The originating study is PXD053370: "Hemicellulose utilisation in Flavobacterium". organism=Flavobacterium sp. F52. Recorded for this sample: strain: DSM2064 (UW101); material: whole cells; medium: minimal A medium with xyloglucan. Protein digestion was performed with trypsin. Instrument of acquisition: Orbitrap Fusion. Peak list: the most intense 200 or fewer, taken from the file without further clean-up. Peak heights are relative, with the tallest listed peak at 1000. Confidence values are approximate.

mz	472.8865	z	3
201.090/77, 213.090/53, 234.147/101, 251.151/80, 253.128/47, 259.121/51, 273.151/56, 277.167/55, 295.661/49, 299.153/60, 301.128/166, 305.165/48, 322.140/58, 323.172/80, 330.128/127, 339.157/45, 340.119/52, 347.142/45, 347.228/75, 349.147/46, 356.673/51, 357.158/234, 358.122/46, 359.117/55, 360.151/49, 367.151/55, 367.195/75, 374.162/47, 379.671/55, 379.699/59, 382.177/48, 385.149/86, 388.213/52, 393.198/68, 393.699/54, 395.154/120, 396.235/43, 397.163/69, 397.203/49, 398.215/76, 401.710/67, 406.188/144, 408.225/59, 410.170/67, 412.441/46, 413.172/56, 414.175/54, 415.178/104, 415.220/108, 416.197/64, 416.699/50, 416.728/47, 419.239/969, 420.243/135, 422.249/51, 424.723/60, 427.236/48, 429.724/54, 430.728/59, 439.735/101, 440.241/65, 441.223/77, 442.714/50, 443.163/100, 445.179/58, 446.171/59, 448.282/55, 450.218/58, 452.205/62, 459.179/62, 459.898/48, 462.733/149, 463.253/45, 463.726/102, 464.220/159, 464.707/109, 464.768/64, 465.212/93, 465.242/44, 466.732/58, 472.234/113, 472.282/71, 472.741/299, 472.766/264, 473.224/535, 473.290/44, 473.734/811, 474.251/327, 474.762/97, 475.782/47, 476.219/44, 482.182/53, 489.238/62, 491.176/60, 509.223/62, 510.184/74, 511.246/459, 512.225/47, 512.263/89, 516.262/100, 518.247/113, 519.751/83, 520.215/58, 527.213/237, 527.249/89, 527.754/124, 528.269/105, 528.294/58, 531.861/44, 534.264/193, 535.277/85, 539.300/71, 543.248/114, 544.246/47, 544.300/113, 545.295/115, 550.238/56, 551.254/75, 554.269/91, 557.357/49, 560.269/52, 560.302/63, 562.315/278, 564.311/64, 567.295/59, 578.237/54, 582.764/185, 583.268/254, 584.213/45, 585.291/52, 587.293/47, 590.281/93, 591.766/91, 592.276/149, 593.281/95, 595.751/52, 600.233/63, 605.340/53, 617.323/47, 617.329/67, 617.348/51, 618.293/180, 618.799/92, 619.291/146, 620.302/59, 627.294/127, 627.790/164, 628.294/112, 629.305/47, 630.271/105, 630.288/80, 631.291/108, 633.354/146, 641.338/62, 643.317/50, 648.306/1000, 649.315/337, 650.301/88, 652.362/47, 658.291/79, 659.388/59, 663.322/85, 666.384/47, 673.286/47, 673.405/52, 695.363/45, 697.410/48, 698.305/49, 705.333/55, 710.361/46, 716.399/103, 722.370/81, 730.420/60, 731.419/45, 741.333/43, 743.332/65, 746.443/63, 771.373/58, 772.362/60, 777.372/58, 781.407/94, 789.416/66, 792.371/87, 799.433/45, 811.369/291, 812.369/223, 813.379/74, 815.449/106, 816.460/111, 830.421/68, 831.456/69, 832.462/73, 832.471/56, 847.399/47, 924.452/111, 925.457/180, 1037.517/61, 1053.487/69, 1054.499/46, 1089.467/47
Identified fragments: 648.306 -> y(5); 511.246 -> y(4); 649.315 -> y(5) iso1; 811.369 -> y(6); 583.268 -> y(9)-NH3(2+); 812.369 -> y(6) iso1; 582.764 -> y(9)-H2O(2+); 618.293 -> y(10)-H2O(2+); 627.790 -> y(10)(2+) iso1; 462.733 -> y(7)(2+); 406.188 -> y(6)(2+); 330.128 -> AEE internal; 627.294 -> y(10)(2+); 518.247 -> y(8)-H2O(2+); 628.294 -> y(10)(2+) iso2; 924.452 -> y(7); 631.291 -> y(5)-NH3; 234.147 -> y(2); 618.799 -> y(10)-H2O(2+) iso1; 591.766 -> y(9)(2+); 527.249 -> y(8)(2+); 630.288 -> y(5)-H2O; 1053.487 -> y(8); 397.203 -> y(3); 1054.499 -> y(8) iso1
Proposed peptide: YAEELYHNYSK
Match probability: 0.99
Mods: none | Formula: C65H89N15O21 | Mass error: +1.4 ppm | Matched intensity: 23% | Bond coverage: 9 of 10 | Protein match: Uronate isomerase (uxaC, A0AAC9D403)